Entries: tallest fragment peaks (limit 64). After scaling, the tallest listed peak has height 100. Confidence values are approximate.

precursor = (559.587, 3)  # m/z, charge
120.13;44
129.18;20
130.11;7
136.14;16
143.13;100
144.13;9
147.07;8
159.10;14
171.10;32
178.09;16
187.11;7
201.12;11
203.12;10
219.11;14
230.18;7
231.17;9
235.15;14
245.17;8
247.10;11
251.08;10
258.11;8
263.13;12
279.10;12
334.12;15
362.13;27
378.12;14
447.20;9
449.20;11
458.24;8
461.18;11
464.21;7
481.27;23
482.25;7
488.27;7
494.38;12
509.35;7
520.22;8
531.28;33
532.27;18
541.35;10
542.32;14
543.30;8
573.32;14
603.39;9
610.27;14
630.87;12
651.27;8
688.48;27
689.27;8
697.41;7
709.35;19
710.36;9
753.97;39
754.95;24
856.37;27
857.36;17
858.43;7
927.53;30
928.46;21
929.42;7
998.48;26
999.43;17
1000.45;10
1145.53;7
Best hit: AVMDDFAAFVEKCCK
ID confidence: almost certain, 99%
Other contenders: none in contention
Chemical formula: C73H113N17O22S3
Intensity explained: 50%
Bond coverage: 11 of 14
Protein: Albumin (ALB, P02768)
Location: 570-584
Assignments: 120.13: F immonium; 143.13: a2; 147.07: y1; 171.10: b2; 481.27: y4; 482.25: y4 13C; 573.32: y10^2; 610.27: y5; 630.87: y11^2; 651.27: a6; 688.48: y12^2; 709.35: y6; 710.36: y6 13C; 753.97: y13^2; 856.37: y7; 857.36: y7 13C; 927.53: y8; 928.46: y8 13C; 998.48: y9; 999.43: y9 13C; 1145.53: y10

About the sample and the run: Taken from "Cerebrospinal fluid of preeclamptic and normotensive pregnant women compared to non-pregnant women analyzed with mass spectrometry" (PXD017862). The sample under study is from Homo sapiens. enzyme=trypsin. The instrument was Orbitrap Fusion Lumos, and the fragmentation method was HCD. Low-resolution MS/MS; allow 0.5 m/z on fragment masses.